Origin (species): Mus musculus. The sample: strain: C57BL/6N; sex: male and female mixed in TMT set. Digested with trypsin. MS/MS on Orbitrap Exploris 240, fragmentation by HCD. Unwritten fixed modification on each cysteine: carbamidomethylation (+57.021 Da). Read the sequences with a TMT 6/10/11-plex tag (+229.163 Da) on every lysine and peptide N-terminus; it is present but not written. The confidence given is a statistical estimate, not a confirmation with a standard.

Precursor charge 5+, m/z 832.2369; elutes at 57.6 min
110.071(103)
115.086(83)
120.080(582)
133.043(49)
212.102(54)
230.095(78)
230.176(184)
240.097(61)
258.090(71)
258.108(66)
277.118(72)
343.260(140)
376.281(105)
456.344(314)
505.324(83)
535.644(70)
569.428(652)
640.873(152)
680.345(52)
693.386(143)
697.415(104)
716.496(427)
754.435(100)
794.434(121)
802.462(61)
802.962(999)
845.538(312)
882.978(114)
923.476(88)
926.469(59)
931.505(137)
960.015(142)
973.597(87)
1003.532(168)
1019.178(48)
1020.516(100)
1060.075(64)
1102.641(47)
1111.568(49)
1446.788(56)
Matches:
1. IIIFEQENFQGHSHELSGPCPNLKETGMEK, near certain
Theoretical neutral mass: 4156.1330 Da
Precursor mass error: +3.6 ppm
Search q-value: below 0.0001
Source protein: Beta-crystallin B2 (Crybb2, P62696)
Organism: Mus musculus
Precursor neutral mass: 4156.148 Da
Fragment assignments: H immonium (110.07) | F immonium (120.08) | C(cam) immonium (133.04) | internal PN (212.10) | internal PC-CO (230.10) | internal EQ-H2O (240.10) | internal PC (258.09) | internal EQ (258.11) | internal FE (277.12) | b1+ (343.26) | y1+ (376.28) | b2+ (456.34) | y2+ (505.32) | y10+++ (535.64) | b3+ (569.43) | y7++ (640.87) | b15+++ (680.35) | y4+ (693.39) | y8++ (697.42) | b4+ (716.50) | y9++ (754.44) | y5+ (794.43) | y10++ (802.96) | b5+ (845.54) | y11++ (882.98) | y6+ (923.48) | y12++ (931.51) | y13++ (960.02) | b6+ (973.60) | y14++ (1003.53) | y23+++ (1019.18) | y15++ (1060.08) | b7+ (1102.64) | b17-NH3++ (1111.57)